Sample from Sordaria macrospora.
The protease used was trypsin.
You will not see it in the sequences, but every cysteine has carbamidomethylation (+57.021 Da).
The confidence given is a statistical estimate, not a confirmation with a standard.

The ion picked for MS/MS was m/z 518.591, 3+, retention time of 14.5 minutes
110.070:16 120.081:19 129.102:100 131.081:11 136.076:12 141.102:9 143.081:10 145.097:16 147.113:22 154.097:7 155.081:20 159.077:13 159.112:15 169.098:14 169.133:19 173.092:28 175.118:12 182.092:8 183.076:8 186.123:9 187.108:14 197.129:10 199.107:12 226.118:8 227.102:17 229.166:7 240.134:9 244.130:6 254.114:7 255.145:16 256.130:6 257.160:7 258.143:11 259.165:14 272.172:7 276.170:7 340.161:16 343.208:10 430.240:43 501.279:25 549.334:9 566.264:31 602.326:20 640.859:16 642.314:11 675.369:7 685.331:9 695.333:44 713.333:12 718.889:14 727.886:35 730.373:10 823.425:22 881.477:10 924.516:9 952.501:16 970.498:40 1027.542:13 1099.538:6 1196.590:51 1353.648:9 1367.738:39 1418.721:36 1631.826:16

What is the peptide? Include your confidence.
QAASPEFKEYQQK (high)

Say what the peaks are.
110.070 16 n/a
120.081 19 imm F
129.102 100 y1-H2O
131.081 11 n/a
136.076 12 imm Y
141.102 9 n/a
143.081 10 n/a
145.097 16 n/a
147.113 22 y1
154.097 7 n/a
155.081 20 n/a
159.077 13 n/a
159.112 15 n/a
169.098 14 n/a
169.133 19 n/a
173.092 28 n/a
175.118 12 n/a
182.092 8 b2-H2O
183.076 8 b2-NH3
186.123 9 n/a
187.108 14 n/a
197.129 10 n/a
199.107 12 n/a
226.118 8 n/a
227.102 17 n/a
229.166 7 n/a
240.134 9 n/a
244.130 6 n/a
254.114 7 b3-NH3
255.145 16 n/a
256.130 6 int. ASP
257.160 7 y2-H2O
258.143 11 y2-NH3
259.165 14 n/a
272.172 7 n/a
276.170 7 n/a
340.161 16 b4-H2O
343.208 10 n/a
430.240 43 n/a
501.279 25 n/a
549.334 9 n/a
566.264 31 n/a
602.326 20 n/a
640.859 16 n/a
642.314 11 y10²⁺
675.369 7 n/a
685.331 9 n/a
695.333 44 y5
713.333 12 n/a
718.889 14 n/a
727.886 35 n/a
730.373 10 n/a
823.425 22 y6
881.477 10 n/a
924.516 9 n/a
952.501 16 n/a
970.498 40 y7
1027.542 13 n/a
1099.538 6 y8
1196.590 51 y9
1353.648 9 n/a
1367.738 39 n/a
1418.721 36 n/a
1631.826 16 n/a
Likely also present: VSSPRPVTGATASAPR (3+, m/z 518.62): 175.118 y1 | 187.108 b2 | 272.172 y2 | 343.208 y3 | 430.240 y4 | 501.279 y5 | 602.326 y6 | 881.477 b9 | 1367.738 y14